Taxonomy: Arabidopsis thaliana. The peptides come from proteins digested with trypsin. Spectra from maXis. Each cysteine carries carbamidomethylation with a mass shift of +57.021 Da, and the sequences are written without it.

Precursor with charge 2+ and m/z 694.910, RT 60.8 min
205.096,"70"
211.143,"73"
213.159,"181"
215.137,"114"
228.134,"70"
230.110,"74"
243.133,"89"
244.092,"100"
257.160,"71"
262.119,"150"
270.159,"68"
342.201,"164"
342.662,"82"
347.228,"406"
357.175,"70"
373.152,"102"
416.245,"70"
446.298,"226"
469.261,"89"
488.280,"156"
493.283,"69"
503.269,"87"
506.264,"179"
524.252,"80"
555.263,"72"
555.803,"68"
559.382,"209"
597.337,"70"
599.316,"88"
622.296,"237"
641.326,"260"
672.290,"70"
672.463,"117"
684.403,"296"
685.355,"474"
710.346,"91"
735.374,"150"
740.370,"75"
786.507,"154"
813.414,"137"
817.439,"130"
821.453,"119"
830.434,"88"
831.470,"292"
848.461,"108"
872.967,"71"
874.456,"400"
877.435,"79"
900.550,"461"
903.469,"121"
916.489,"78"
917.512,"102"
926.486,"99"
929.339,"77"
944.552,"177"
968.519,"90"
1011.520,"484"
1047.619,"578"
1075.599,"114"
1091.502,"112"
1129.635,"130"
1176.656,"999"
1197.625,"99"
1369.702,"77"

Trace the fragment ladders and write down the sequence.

Precursor m/z 694.910 at 2+ works out to 1387.805 Da neutral mass.

y series (read from the C-terminus; start 19.018, water plus a proton):
y? 347.228: +328.210 = an unassigned stretch
y? 446.298: +99.070 = V
y? 559.382: +113.084 = L/I
y? 672.463: +113.081 = L/I
y? 786.507: +114.044 = N
y? 900.550: +114.043 = N
y? 1047.619: +147.069 = F
y? 1176.656: +129.037 = E
Mass difference, last y ion to MH+: 212.16 = maybe L/I + V; order not shown

b ladder (N-terminus first), start = proton (1.007):
b2 213.159: +212.152 = maybe L/I + V; order not shown
b3 342.201: +129.042 = E
b? 830.434: +488.233 = an unassigned stretch
b? 1129.635: +299.201 = an unassigned stretch
Last b ion to MH+ minus water: 241.17 = maybe K + L/I; order not shown

Given the precursor mass, the b ion at 1129.635 and the y ion at 347.228 break bonds that are 87.04 apart: S

Combined: (212.152 Da)EFNNLLVS(241.17 Da). These steps give only the mass of each gap. L is written for L/I.

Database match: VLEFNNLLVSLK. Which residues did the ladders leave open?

VL weighs 212.152, for the gap of 212.152.
LK weighs 241.179, for the gap of 241.17.
The whole peptide comes to 1387.808 Da, against 1387.805 measured.

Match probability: 0.99
Marked peaks:
b2 213.159
b3 342.201
y3 347.228
y4 446.298
y5 559.382
y6 672.463
y7 786.507
b7-17 813.414
b7 830.434
y8 900.550
b8-17 926.486
y9 1047.619
b10 1129.635
y10 1176.656